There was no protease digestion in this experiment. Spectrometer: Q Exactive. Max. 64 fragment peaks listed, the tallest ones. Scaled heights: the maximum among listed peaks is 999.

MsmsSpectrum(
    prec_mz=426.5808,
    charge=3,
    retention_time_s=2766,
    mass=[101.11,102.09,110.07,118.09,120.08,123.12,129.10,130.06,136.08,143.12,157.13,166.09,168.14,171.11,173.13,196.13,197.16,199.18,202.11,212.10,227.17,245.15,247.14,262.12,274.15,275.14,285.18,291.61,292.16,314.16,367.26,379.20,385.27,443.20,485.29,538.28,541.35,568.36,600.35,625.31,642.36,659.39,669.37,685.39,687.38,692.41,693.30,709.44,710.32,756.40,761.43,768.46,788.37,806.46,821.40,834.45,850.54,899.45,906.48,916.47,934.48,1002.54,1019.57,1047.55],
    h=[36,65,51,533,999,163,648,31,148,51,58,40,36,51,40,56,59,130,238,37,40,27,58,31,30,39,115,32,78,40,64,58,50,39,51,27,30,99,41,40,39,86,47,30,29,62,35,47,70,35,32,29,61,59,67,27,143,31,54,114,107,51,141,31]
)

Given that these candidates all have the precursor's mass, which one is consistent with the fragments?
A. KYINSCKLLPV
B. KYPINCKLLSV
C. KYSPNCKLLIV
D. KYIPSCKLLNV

It's C: KYSPNCKLLIV.

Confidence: confident
Peak identities: a1 at 101.11, y1 at 118.09, Imm-Y at 136.08, b2-H2O at 274.15, b2-NH3 at 275.14, b2 at 292.16, b3 at 379.20, int. PNCK at 443.20, int. PNCKLL at 669.37, b6 at 693.30, b7 at 821.40, a8 at 906.48, b8-H2O at 916.47, b8 at 934.48, a9 at 1019.57, b9 at 1047.55